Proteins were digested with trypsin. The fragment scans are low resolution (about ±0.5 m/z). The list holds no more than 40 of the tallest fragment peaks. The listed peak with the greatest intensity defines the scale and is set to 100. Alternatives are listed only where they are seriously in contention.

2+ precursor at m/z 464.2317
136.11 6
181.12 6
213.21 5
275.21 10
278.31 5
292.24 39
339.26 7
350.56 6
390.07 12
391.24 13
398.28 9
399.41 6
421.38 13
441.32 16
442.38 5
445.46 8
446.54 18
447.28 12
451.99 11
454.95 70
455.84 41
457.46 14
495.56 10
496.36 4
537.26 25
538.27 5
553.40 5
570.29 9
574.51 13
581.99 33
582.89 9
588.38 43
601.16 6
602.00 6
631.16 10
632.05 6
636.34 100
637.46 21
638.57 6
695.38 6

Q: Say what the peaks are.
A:
  275.21 b2-NH3
  292.24 b2
  390.07 y3
  391.24 b3
  454.95 parent-H2O(2+)
  537.26 y4
  538.27 b4
  636.34 y5
  637.46 y5 isotope

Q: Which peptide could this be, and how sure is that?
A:
- YQVFNEK (90%)

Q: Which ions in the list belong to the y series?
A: y3, y4 and y5.

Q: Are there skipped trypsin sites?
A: Zero.

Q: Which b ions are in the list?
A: b2, b3 and b4.